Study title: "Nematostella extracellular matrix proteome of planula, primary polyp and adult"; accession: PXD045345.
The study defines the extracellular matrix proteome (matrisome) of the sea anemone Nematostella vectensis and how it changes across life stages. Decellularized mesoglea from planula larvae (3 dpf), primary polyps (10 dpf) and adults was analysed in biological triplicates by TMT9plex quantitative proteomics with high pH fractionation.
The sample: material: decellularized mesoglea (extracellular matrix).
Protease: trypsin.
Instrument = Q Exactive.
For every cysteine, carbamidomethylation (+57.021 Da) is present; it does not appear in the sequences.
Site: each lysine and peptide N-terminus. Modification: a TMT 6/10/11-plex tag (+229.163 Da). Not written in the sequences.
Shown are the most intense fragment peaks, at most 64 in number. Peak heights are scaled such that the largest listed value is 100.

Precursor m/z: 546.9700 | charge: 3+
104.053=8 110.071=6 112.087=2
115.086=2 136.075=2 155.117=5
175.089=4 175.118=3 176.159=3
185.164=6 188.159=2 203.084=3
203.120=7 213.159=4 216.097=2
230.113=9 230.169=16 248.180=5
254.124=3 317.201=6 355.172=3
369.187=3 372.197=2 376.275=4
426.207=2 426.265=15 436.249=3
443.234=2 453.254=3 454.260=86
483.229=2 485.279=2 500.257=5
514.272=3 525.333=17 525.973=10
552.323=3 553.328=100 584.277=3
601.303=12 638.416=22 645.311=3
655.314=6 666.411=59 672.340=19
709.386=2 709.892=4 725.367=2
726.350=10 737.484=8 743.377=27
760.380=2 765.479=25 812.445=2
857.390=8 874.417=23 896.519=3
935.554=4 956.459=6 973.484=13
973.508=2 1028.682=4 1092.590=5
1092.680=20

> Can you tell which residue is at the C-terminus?
N (asparagine).

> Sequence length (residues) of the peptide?
Its length is 13 residues.

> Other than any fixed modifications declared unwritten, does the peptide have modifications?
No modification to report.

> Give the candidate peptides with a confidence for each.
1. SHVIVMAATNRPN (prob. 99%)

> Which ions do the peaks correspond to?
ion	m/z
b3	553.328
b2	454.260
b4	666.411
y7	743.377
b5	765.479
y8	874.417
a4	638.416
y6	672.340
a3	525.333
cleaved tag	230.169
a2	426.265
y9	973.484
y5	601.303
y7-NH3	726.350
y2	230.113
imm. M	104.053
y8-NH3	857.390
a5	737.484
internal VI-CO	185.164
y9-NH3	956.459
imm. H	110.071
y6-NH3	655.314
b1	317.201
y4	500.257
internal VI	213.159
internal MA-CO	175.089
y5-NH3	584.277
internal MA	203.084
b2-H2O	436.249
b6	896.519
y3-NH3	369.187
internal ATNR	443.234
y4-NH3	483.229
internal TNR	372.197
imm. R-NH3	112.087
internal TN	216.097
y7-H2O	725.367

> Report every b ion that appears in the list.
b1, b2, b3, b4, b5 and b6.